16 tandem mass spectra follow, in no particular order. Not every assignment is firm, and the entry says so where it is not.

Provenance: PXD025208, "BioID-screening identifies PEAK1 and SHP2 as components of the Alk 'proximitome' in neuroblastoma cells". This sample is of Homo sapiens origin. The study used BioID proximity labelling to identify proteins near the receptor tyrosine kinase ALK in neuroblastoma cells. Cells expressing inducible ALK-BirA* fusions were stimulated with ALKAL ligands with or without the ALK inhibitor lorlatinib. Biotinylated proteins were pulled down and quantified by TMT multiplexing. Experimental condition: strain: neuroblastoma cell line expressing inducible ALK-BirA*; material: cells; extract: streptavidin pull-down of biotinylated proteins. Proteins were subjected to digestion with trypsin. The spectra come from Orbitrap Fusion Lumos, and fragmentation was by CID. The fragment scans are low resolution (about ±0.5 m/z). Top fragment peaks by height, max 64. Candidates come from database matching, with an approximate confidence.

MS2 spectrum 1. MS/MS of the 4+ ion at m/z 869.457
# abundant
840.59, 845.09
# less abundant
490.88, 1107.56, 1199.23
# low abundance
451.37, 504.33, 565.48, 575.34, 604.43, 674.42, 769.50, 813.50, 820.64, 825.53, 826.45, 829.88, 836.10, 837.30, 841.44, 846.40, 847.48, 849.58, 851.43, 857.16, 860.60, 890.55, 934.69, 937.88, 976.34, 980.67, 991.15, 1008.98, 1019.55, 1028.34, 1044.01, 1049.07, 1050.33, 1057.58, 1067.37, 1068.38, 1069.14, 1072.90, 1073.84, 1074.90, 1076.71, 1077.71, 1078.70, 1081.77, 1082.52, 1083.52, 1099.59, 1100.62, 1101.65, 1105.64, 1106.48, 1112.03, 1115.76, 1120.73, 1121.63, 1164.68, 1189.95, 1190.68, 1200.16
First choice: (tmtpro)-AQAVSEEEEEEEGK(tmtpro)SSS(ph)PK(tmtpro)K(tmtpro) - 0.55 / (tmtpro)-AQAVSEEEEEEEGK(tmtpro)S(ph)SSPK(tmtpro)K(tmtpro) - 0.20 / (tmtpro)-AQAVSEEEEEEEGK(tmtpro)SS(ph)SPK(tmtpro)K(tmtpro) - 0.15
Protein: ATP-dependent RNA helicase DDX24 (DDX24, Q9GZR7)
Species: Homo sapiens
Observed mass: 3473.799 Da
Annotated peaks for the first candidate: y1 (451.37), y3 2+ (490.88), b4 (674.42), b14 2+ (1077.71), b17-H3PO4 2+ (1199.23), parent-H3PO4 4+ (845.09)

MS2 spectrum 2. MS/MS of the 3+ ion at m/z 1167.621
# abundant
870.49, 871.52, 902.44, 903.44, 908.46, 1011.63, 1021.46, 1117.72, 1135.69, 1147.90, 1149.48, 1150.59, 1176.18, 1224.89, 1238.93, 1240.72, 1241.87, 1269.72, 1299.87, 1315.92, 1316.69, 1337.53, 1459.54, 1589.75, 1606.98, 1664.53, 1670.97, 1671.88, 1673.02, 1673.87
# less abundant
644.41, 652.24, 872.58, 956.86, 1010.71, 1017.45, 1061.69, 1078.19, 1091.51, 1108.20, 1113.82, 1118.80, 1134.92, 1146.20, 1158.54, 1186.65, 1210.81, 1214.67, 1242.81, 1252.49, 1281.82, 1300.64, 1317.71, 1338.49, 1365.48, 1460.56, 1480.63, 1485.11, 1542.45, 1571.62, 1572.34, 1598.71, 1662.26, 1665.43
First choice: (tmtpro)-NLTFQLESLEK(tmtpro)ENSQLDEENLELR with an M+1 precursor - 0.70 / (tmtpro)-NLTFQLESLEK(tmtpro)EN(deam)SQLDEENLELR - 0.15 / (tmtpro)-NLTFQLESLEK(tmtpro)ENSQ(deam)LDEENLELR - 0.10
Protein: Girdin (CCDC88A, Q3V6T2)
Species: Homo sapiens
Observed mass: 3499.841 Da (M+1 peak)
Annotated peaks for the first candidate: y5 (644.41), y7 (902.44), y8 (1017.45), y12 (1459.54), y22 2+ (1485.11), b5 (908.46), b13 2+ (1078.19), b17 2+ (1299.87), b21 2+ (1542.45), b22 2+ (1606.98), b11 2+ or y21 3+ (956.86), b6 or b12 2+ (1021.46), y7 isotope (903.44), y12 isotope (1460.56)

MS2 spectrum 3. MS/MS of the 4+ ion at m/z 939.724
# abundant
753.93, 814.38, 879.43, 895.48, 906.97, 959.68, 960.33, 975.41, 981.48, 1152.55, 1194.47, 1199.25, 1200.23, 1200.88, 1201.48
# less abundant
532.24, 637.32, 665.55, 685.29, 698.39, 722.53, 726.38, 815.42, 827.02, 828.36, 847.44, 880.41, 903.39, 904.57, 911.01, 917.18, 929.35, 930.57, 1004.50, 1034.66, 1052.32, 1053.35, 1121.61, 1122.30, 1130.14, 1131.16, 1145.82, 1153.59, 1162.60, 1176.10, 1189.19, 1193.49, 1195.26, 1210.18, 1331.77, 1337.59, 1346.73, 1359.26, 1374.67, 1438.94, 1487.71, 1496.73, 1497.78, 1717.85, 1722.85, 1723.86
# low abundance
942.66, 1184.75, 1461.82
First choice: (tmtpro)-GTTTVDGAGFGIDRPAELSK(tmtpro)EDDEYEAFR with an M+1 precursor - 0.99
Protein: SURP and G-patch domain-containing protein 1 (SUGP1, Q8IWZ8)
Species: Homo sapiens
Observed mass: 3754.867 Da (M+1 peak)
Annotated peaks: y5 (685.29), y6 (814.38), y7 (929.35), y12 2+ (903.39), y15 2+ (1052.32), y16 2+ (1130.14), y16 3+ (753.93), y21 2+ (1374.67), y23 2+ (1438.94), y23 3+ (959.68), b4 (665.55), b6 (879.43), b13 (1496.73), b14 2+ (827.02), b16 2+ (911.01), b17 2+ (975.41), b21 3+ (904.57), b23 3+ (981.48), b27 2+ (1717.85), b28 3+ (1194.47), b10-H2O (1193.49), a4 (637.32), y6 isotope (815.42), b6 isotope (880.41), b13 isotope (1497.78)

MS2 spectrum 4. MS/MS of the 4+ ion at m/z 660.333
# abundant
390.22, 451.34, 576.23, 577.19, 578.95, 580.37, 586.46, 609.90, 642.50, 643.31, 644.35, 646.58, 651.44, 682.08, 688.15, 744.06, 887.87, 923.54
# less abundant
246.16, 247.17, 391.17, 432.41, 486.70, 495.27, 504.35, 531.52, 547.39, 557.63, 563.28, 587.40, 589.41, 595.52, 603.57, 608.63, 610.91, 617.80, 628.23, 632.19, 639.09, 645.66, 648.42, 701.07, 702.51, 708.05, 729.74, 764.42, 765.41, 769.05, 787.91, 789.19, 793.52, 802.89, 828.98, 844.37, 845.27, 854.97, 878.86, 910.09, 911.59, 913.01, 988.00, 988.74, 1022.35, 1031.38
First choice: (tmtpro)-QPYAVSELAGHQTSAESWGTGR with an M+2 precursor - 0.95
Protein: Large ribosomal subunit protein uL4 (RPL4, P36578)
Species: Homo sapiens
Observed mass: 2637.303 Da (M+2 peak)
Annotated peaks: y4 (390.22), y5 (576.23), b4 (764.42), b12 2+ (793.52), b17 2+ (1031.38), y8 2+ or b5 2+ (432.41), y16 2+ or b13 2+ (844.37), y17 2+ or b14 2+ (887.87), y4 isotope (391.17), b4 isotope (765.41)

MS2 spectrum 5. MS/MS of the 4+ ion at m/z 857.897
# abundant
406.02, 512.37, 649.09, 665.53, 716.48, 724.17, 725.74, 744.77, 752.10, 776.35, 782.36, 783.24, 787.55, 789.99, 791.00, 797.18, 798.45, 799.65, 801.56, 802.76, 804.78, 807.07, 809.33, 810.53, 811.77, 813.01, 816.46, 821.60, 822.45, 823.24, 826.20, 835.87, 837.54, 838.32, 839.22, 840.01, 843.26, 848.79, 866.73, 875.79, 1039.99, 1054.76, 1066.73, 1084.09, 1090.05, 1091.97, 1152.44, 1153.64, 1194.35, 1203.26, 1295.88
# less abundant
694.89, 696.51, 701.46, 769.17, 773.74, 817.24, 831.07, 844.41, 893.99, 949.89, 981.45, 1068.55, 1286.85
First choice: (tmtpro)-HGTTHGQTGDTSGHSQSGHGQSTQSGSSTTGR with an M+1 precursor - 0.80
Observed mass: 3427.559 Da (M+1 peak)
Annotated peaks: y7 (665.53), y10 (981.45), y11 (1068.55), y18 2+ (875.79), y22 2+ (1066.73), y24 2+ (1152.44), y25 2+ (1203.26), y27 2+ (1295.88), b4 (701.46), b14 2+ (840.01), y27-H2O 2+ (1286.85), b14-H2O 2+ (831.07), b7 2+ or y16 3+ (512.37)

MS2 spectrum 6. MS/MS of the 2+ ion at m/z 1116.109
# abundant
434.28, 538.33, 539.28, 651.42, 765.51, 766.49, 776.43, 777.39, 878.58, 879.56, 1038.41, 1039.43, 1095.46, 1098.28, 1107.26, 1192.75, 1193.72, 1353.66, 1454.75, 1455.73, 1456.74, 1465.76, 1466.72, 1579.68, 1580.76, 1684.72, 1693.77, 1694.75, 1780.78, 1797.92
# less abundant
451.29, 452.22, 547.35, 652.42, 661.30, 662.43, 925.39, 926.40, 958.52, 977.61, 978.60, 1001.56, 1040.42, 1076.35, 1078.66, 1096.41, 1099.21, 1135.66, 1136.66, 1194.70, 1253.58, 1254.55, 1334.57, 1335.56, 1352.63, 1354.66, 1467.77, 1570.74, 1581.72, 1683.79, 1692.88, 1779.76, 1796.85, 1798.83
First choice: (tmtpro)-EINDC(mmts)IGGTVLNISK(tmtpro) with an M+1 precursor - 0.99
Protein: Ribosomal L1 domain-containing protein 1 (RSL1D1, O76021)
Species: Homo sapiens
Observed mass: 2230.203 Da (M+1 peak)
Annotated peaks: y1 (451.29), y2 (538.33), y3 (651.42), y4 (765.51), y5 (878.58), y6 (977.61), y7 (1078.66), y8 (1135.66), y9 (1192.75), y11 (1454.75), y13 (1683.79), y14 (1796.85), b1 (434.28), b2 (547.35), b3 (661.30), b4 (776.43), b5 (925.39), b6 (1038.41), b7 (1095.46), b9 (1253.58), b10 (1352.63), b11 (1465.76), b12 (1579.68), b13 (1692.88), b10-H2O (1334.57), y2 isotope (539.28), y3 isotope (652.42), b3 isotope (662.43), y4 isotope (766.49), b4 isotope (777.39), b7 isotope (1096.41), y8 isotope (1136.66), b10-H2O isotope (1335.56)

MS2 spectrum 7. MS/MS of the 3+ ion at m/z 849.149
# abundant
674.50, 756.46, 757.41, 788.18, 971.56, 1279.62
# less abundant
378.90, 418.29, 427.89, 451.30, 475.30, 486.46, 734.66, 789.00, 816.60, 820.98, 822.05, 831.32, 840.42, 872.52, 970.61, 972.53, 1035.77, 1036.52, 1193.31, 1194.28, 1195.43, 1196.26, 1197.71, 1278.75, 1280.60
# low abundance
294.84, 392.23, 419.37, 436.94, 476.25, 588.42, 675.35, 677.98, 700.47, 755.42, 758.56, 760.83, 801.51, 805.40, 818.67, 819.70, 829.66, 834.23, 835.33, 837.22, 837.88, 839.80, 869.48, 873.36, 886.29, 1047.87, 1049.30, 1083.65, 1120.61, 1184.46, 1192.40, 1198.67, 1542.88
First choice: (tmtpro)-GLPQTAVC(mmts)NLNITLPAHK(tmtpro) with an M+1 precursor - 0.95
Protein: Ankyrin-3 (ANK3, Q12955)
Species: Homo sapiens
Observed mass: 2544.425 Da (M+1 peak)
Annotated peaks: y1 (451.30), y2 (588.42), y2 2+ (294.84), y4 (756.46), y4 2+ (378.90), y5 (869.48), y6 (970.61), y7 (1083.65), y8 (1197.71), y12 2+ (837.22), y16 2+ (1035.77), b2 (475.30), b4 (700.47), b5 (801.51), b6 (872.52), b7 (971.56), b8 (1120.61), b10 2+ (674.50), b12 2+ (788.18), b17 2+ (1047.87), b13-H2O 2+ (829.66), b2 isotope (476.25), y4 isotope (757.41), b6 isotope (873.36), b7 isotope (972.53), y8 isotope (1198.67)

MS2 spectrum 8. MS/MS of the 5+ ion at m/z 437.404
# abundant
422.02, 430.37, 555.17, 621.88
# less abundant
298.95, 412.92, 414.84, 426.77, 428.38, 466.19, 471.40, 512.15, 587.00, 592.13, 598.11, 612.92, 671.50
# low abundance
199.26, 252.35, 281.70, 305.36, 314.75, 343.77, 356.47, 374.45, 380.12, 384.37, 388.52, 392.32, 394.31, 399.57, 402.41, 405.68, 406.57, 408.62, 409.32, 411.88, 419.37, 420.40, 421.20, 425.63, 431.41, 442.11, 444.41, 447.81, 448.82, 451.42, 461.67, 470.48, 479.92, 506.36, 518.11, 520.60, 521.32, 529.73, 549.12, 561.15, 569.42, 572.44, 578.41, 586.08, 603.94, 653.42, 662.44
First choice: unassigned
Observed mass: 2181.984 Da

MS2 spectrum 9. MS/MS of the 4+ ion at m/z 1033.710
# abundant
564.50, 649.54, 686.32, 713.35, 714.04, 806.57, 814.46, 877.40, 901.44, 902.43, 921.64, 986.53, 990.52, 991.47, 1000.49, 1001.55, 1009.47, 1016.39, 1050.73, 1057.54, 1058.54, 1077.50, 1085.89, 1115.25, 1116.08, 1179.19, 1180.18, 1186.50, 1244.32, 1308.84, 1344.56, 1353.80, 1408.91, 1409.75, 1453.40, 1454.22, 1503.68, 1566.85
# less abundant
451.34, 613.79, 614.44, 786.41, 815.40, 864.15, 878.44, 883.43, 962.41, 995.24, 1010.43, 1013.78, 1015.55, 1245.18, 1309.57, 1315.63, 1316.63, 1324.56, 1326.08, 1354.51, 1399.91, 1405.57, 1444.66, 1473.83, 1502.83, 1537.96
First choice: (tmtpro)-EGEQEIHVAQGEDDEEEEEEAEEEGVSGASLSSHR with an M+1 precursor - 0.75 / (tmtpro)-EGEQEIHVAQ(deam)GEDDEEEEEEAEEEGVSGASLSSHR - 0.15 / (tmtpro)-EGEQ(deam)EIHVAQGEDDEEEEEEAEEEGVSGASLSSHR - 0.05
Protein: Pericentriolar material 1 protein (PCM1, Q15154)
Species: Homo sapiens
Observed mass: 4130.811 Da (M+1 peak)
Annotated peaks for the first candidate: y6 (686.32), y8 (814.46), y9 (901.44), y9 2+ (451.34), y10 (1000.49), y11 (1057.54), y12 (1186.50), y13 (1315.63), y14 (1444.66), y19 2+ (1016.39), y25 2+ (1353.80), y27 2+ (1453.40), y28 2+ (1502.83), b5 (877.40), b6 (990.52), b7 2+ (564.50), b8 2+ (613.79), b9 2+ (649.54), b10 2+ (713.35), b12 2+ (806.57), b13 2+ (864.15), b14 2+ (921.64), b16 2+ (1050.73), b17 2+ (1115.25), b19 2+ (1244.32), b20 2+ (1308.84), b22 2+ (1408.91), b24 2+ (1537.96), y9-H2O (883.43), y8 isotope (815.40), b5 isotope (878.44), y9 isotope (902.43), b6 isotope (991.47), y11 isotope (1058.54), y13 isotope (1316.63)

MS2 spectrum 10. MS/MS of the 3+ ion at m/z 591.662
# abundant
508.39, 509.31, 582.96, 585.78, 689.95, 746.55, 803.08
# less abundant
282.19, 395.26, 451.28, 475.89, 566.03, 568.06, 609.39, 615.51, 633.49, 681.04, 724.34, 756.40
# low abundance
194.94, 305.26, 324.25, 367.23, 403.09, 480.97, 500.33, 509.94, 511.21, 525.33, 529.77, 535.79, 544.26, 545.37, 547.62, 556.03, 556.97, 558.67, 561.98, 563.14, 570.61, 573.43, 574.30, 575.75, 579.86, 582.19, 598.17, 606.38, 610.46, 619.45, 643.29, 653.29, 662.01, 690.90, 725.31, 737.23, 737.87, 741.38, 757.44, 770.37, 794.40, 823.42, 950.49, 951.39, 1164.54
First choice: APIIC(mmts)VLGHVDTGK(tmtpro) - 0.99
Protein: Eukaryotic translation initiation factor 5B (EIF5B, O60841)
Species: Homo sapiens
Observed mass: 1771.964 Da
Annotated peaks: y1 (451.28), y2 (508.39), y3 (609.39), y3 2+ (305.26), y4 (724.34), y5 (823.42), y7 2+ (509.31), y8 2+ (566.03), y9 2+ (615.51), y10 2+ (689.95), y11 2+ (746.55), y12 2+ (803.08), y13 3+ (568.06), b3 (282.19), b4 (395.26), b5 (544.26), b6 (643.29), b7 (756.40), b9 (950.49), b9 2+ (475.89), b10 2+ (525.33), b11 (1164.54), b11 2+ (582.96), b12 2+ (633.49), b13 2+ (662.01), y7-H2O 2+ (500.33), y10-H2O 2+ (681.04), a4 (367.23), parent-H2O 3+ (585.78), y3 isotope (610.46), y4 isotope (725.31), b7 isotope (757.44), b9 isotope (951.39)

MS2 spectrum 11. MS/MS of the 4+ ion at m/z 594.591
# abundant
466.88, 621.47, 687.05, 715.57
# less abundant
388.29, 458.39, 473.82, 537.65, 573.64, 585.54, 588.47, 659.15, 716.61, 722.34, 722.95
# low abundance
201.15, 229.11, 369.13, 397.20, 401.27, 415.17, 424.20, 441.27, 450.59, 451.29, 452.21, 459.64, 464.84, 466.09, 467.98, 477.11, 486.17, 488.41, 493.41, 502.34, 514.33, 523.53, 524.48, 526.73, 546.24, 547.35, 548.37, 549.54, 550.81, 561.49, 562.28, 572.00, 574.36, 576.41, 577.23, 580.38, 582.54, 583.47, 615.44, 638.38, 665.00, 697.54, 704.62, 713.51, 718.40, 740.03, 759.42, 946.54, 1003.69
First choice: VEGDLK(tmtpro)GPEVDIRDPK(tmtpro) - 0.99
Protein: Neuroblast differentiation-associated protein AHNAK (AHNAK, Q09666)
Species: Homo sapiens
Observed mass: 2374.335 Da
Annotated peaks: y1 (451.29), y2 (548.37), y5 2+ (466.88), y8 2+ (638.38), y9 2+ (687.05), y9 3+ (458.39), y10 2+ (715.57), y11 3+ (621.47), y12 3+ (659.15), b2 (229.11), b4 (401.27), b5 (514.33), b6 (946.54), b6 2+ (473.82), b7 (1003.69), b7 2+ (502.34), b8 2+ (550.81), b10 2+ (665.00), b11 2+ (722.34), y1 isotope (452.21)

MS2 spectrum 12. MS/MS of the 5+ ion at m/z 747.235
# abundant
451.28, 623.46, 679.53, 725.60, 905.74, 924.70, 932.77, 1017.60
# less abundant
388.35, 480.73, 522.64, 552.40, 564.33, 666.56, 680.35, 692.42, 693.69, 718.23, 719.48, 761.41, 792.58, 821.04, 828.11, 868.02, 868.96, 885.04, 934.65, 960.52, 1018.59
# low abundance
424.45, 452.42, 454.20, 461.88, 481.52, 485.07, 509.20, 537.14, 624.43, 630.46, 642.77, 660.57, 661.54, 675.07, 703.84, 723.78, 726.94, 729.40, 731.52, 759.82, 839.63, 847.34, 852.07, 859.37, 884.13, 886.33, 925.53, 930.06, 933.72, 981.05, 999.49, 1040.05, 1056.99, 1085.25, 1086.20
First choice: (tmtpro)-M(ox)K(tmtpro)GEVDVSLANVEGDLK(tmtpro)GPALDIK(tmtpro) with an M+1 precursor - 0.99
Protein: Neuroblast differentiation-associated protein AHNAK (AHNAK, Q09666)
Species: Homo sapiens
Observed mass: 3731.139 Da (M+1 peak)
Annotated peaks: y1 (451.28), y2 (564.33), y3 (679.53), y4 (792.58), y6 (960.52), y7 (1017.60), y8 2+ (725.60), y10 2+ (839.63), y11 2+ (868.02), y12 2+ (932.77), b7 2+ (692.42), b10 2+ (828.11), b11 2+ (885.04), b12 2+ (934.65), b15 2+ (1085.25), b17 3+ (905.74), b13 2+ or y7-H2O (999.49), y3 isotope (680.35), y7 isotope (1018.59)

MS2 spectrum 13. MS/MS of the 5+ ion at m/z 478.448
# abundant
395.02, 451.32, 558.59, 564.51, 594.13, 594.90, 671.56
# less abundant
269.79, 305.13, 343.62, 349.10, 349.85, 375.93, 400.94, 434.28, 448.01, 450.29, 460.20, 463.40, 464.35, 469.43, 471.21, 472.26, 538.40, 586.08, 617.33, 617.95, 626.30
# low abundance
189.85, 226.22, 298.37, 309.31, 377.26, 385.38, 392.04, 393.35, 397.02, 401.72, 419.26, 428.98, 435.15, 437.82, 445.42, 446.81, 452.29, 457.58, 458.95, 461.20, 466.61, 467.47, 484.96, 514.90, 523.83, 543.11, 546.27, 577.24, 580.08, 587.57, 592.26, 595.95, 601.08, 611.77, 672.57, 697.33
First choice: (tmtpro)-ATC(mmts)APQHGAPGPGPADASK(tmtpro) with an M+1 precursor - 0.99
Protein: Filamin-A (FLNA, P21333)
Species: Homo sapiens
Observed mass: 2387.204 Da (M+1 peak)
Annotated peaks: y1 (451.32), y2 (538.40), y2 2+ (269.79), y8 2+ (523.83), y10 2+ (601.08), y15 3+ (564.51), b3 (626.30), b4 (697.33), b9 2+ (594.13), y1-NH3 (434.28), b8 2+ or y15-H2O 3+ (558.59), b11 2+ or y18 3+ (671.56), y1 isotope (452.29)

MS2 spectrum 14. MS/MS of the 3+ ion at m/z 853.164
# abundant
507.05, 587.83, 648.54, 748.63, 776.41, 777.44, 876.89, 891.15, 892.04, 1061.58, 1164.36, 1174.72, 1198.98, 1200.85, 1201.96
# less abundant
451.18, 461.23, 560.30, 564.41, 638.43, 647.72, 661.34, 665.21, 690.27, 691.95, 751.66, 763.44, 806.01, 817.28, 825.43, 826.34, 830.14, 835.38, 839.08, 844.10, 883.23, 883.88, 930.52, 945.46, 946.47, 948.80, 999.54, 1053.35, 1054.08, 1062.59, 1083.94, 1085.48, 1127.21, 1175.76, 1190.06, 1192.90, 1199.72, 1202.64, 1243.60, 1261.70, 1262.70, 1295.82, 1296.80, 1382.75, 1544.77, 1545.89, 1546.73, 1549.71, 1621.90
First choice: (tmtpro)-GVVTN(deam)GLDLSPADEK(tmtpro)K(tmtpro) with an M+1 precursor - 0.90
Protein: Neurofilament medium polypeptide (NEFM, P07197)
Species: Homo sapiens
Observed mass: 2556.470 Da (M+1 peak)
Annotated peaks: y1 (451.18), y3 2+ (507.05), y4 2+ (564.41), y5 (1198.98), y6 (1295.82), y6 2+ (648.54), y7 (1382.75), y7 2+ (691.95), y8 2+ (748.63), y9 2+ (806.01), y11 2+ (891.15), y12 2+ (948.80), y13 2+ (999.54), b2 (461.23), b3 (560.30), b4 (661.34), b5 (776.41), b8 (1061.58), b9 (1174.72), b9 2+ (587.83), b10 (1261.70), b13 (1544.77), b15 2+ (1054.08), b5 isotope (777.44), b8 isotope (1062.59), b9 isotope (1175.76), b10 isotope (1262.70), y6 isotope (1296.80), b13 isotope (1545.89)

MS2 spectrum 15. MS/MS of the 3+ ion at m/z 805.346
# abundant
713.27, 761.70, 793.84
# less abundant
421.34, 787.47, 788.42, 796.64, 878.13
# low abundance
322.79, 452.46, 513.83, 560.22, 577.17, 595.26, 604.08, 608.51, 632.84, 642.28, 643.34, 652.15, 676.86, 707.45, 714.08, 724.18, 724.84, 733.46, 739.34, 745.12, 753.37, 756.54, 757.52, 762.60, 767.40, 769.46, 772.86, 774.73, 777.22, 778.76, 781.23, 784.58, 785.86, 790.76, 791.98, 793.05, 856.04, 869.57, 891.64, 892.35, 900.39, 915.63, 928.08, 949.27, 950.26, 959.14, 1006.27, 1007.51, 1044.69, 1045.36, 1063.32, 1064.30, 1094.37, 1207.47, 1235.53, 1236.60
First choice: (tmtpro)-GSYGSGGSSYGSGGGSYGSGGGGGGH - 0.90
Protein: Keratin, type II cytoskeletal 1 (KRT1, P04264)
Species: Homo sapiens
Observed mass: 2413.016 Da
Annotated peaks: y9 (642.28), y11 (892.35), y12 (949.27), y13 (1006.27), y14 (1063.32), y19 2+ (772.86), b15 2+ (761.70), y10-H2O (787.47), b16-H2O 2+ (796.64), b17-H2O 2+ (878.13), a2 (421.34)

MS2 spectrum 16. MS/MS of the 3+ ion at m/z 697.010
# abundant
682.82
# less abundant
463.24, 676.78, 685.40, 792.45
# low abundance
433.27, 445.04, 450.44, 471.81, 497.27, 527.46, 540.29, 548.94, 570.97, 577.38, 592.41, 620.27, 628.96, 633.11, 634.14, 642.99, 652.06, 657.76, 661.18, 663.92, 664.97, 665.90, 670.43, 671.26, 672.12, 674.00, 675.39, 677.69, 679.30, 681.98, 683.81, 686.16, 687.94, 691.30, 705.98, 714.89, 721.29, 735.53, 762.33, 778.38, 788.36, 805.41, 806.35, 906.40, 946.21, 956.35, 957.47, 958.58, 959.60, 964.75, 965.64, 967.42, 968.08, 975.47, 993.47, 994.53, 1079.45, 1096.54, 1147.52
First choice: (tmtpro)-QGSGSGQSPGHGQR(cit)GSGSR - 0.80 / (tmtpro)-QGSGSGQSPGHGQ(deam)RGSGSR - 0.10 / (tmtpro)-QGSGSGQSPGHGQRGSGSR(cit) - 0.05
Protein: Hornerin (HRNR, Q86YZ3)
Species: Homo sapiens
Observed mass: 2088.008 Da
Annotated peaks for the first candidate: y5 (463.24), y6 (620.27), y8 (805.41), y11 (1096.54), y11 2+ (548.94), y12 2+ (592.41), b5 (721.29), b7 (906.40), b8 (993.47), b11 2+ (642.99), b12 2+ (671.26), b13 2+ (735.53), y8-NH3 (788.36), parent-H2O 3+ (691.30), y8 isotope (806.35), b8 isotope (994.53)